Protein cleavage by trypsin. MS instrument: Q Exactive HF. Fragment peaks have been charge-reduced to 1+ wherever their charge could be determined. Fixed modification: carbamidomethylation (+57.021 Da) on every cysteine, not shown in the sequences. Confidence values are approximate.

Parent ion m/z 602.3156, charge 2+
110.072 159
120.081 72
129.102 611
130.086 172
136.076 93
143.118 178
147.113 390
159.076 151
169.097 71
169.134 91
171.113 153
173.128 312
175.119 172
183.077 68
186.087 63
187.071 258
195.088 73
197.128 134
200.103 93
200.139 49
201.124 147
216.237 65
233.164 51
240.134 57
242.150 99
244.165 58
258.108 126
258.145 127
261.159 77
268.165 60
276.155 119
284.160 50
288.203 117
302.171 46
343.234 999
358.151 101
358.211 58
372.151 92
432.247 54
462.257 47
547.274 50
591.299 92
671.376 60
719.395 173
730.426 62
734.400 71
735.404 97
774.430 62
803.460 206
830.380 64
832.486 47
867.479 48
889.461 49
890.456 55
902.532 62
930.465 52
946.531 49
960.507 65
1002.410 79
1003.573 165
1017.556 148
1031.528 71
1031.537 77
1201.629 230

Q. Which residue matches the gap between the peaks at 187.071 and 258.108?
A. They sit 71.037 apart, and that matches alanine (A) (residue mass 71.037).

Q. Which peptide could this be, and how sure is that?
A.
1. DAANIKESVEK [99%]

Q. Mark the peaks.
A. 147.113 = y1, 276.155 = y2, 462.257 = y4, 591.299 = y5, 719.395 = y6, 832.486 = y7, 946.531 = y8, 1017.556 = y9, 187.071 = b2, 258.108 = b3, 372.151 = b4, 129.102 = y1-H2O, 130.086 = y1-NH3, 258.145 = y2-H2O, 159.076 = a2

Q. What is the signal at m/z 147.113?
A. m/z: 147.113 | Ion: y1 | Description: the last residue (K), charge 1+